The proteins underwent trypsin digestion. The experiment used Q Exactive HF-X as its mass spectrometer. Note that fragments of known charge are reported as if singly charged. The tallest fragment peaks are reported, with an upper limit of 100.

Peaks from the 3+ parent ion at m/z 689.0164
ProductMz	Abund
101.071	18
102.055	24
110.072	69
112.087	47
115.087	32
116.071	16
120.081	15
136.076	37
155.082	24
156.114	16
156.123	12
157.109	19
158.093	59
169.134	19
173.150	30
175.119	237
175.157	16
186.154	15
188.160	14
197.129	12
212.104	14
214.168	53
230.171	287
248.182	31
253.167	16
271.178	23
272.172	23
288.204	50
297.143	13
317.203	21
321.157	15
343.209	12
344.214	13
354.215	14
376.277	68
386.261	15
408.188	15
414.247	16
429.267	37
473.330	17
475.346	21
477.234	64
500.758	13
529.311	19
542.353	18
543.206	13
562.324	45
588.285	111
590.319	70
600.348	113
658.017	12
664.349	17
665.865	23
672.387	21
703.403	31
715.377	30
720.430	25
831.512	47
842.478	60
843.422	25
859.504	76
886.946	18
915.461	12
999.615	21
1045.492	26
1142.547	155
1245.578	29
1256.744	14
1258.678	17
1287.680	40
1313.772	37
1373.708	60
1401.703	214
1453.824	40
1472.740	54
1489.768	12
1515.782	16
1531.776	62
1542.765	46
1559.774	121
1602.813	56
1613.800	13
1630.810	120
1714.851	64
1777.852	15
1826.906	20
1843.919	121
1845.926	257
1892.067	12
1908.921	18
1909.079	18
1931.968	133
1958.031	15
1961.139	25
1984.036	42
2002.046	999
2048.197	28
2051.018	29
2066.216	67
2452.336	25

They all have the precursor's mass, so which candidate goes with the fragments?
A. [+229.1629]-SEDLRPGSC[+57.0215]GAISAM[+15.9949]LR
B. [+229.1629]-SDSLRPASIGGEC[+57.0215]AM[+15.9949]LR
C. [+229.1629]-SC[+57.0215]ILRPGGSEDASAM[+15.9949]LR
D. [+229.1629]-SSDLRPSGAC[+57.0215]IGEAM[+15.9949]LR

C fits best.

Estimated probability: 0.99
Labelled peaks: 102.055: immonium E, 112.087: immonium R-NH3, 157.109: y1-H2O, 158.093: y1-NH3, 175.119: y1, 212.104: internal PGG, 230.171: whole tag, 271.178: y2-NH3, 288.204: y2, 317.203: b1, 477.234: b2, 529.311: y5-CH4SO, 543.206: internal PGGSED, 562.324: a3, 590.319: b3, 600.348: y6-CH4SO, 664.349: y6, 703.403: b4, 715.377: y7-CH4SO, 831.512: a5, 842.478: b5-NH3, 859.504: b5, 1045.492: y11-CH4SO, 1142.547: y12-CH4SO, 1373.708: a11, 1401.703: b11, 1472.740: b12, 1531.776: a13, 1559.774: b13, 1602.813: a14, 1630.810: b14, 1777.852: b15